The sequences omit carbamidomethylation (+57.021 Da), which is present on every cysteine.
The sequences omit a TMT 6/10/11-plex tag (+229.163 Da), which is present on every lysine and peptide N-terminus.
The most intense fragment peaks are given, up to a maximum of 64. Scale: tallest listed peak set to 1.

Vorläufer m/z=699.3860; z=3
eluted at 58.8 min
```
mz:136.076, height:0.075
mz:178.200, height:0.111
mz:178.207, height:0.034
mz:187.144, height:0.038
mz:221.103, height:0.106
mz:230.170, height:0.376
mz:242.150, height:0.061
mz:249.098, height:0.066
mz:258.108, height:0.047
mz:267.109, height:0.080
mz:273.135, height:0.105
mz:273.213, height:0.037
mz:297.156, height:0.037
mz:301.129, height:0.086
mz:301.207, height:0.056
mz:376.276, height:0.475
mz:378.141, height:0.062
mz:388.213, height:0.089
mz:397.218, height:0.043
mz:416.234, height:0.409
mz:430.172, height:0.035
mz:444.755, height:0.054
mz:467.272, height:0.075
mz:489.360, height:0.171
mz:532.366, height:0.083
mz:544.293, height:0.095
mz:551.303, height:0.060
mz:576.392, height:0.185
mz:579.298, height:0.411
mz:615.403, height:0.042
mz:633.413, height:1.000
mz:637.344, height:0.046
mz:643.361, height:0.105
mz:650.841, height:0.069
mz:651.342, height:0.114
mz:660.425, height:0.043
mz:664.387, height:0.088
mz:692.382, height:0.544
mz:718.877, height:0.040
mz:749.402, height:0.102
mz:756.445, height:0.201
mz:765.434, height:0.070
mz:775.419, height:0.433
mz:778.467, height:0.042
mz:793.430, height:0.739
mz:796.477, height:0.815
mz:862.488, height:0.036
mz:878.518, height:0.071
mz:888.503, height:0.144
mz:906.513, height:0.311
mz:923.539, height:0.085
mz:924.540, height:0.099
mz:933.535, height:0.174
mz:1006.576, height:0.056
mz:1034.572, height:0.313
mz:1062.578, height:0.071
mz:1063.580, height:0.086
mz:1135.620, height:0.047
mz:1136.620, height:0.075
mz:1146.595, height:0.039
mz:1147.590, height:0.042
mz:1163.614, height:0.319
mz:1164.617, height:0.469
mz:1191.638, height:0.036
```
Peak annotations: 376.28 -> y1, 489.36 -> y2, 576.39 -> y3, 633.41 -> y4, 796.48 -> y5, 933.54 -> y6, 467.27 -> y6(2+), 1062.58 -> y7, 301.21 -> b1, 416.23 -> b2, 579.30 -> b3, 692.38 -> b4, 793.43 -> b5, 906.51 -> b6, 1034.57 -> b7, 1163.61 -> b8, 650.84 -> b9(2+), 615.40 -> y4-H2O, 778.47 -> y5-H2O, 643.36 -> y9-H2O(2+), 775.42 -> b5-H2O, 888.50 -> b6-H2O, 1146.60 -> b8-NH3, 273.21 -> a1, 551.30 -> a3, 664.39 -> a4, 765.43 -> a5, 878.52 -> a6, 1006.58 -> a7, 1135.62 -> a8, 242.15 -> internal LQ, 249.10 -> internal EH-H2O, 258.11 -> internal QE, 267.11 -> internal EH, 273.14 -> internal HY-CO, 301.13 -> internal HY, 430.17 -> internal EHY, 136.08 -> Imm-Y, 230.17 -> intact tag, 1063.58 -> y7 13C, 1147.59 -> b8-NH3 13C
Candidates, best first: {"ADYLTLQEHYGSLK": "99%"}
Molecular formula: C90[13C]8H152N20[15N]2O28 | Monoisotopic mass: 2095.1356 Da | Backbone bonds with an ion: 13 of 13 | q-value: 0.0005 | From protein: Ornithine transcarbamylase, mitochondrial (Otc, P11725) | Residues: 174-187 | Termini: one end was not made by the enzyme

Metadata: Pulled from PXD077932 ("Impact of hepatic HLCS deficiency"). In terms of species, the sample is from Mus musculus. enzyme=trypsin. Run on Orbitrap Fusion Lumos, fragmented with HCD.